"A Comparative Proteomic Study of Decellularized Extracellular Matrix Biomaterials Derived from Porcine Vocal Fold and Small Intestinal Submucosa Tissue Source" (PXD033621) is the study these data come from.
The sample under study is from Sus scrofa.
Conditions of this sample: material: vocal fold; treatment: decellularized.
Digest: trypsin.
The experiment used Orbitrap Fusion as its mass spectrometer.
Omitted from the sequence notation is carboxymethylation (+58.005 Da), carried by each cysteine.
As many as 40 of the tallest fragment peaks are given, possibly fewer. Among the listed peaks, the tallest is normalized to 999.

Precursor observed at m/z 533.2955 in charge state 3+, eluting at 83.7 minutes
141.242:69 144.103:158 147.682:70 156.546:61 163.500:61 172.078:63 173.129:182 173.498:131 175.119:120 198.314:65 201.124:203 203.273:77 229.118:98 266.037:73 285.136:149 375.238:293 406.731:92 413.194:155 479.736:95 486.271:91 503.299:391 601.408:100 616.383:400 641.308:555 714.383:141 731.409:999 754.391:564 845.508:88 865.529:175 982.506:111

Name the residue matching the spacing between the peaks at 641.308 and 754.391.
gap=113.083; residue=leucine or isoleucine (L/I); residue mass=113.084

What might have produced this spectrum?
FHQLDIIDLQSIR
ID confidence: confident, 99%
Not ruled out: none found

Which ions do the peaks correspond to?
173.129 [int SI-CO], 175.119 [y(1)+], 201.124 [int SI], 229.118 [int LD], 285.136 [b(2)+], 375.238 [y(3)+], 413.194 [b(3)+], 486.271 [y(4)-NH3+], 503.299 [y(4)+], 616.383 [y(5)+], 641.308 [b(5)+], 714.383 [y(6)-NH3+], 731.409 [y(6)+], 754.391 [b(6)+], 982.506 [b(8)+]

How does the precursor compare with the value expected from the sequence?
Theory gives m/z 533.2947; the error is then +1.4 ppm.

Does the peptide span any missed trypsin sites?
It has none.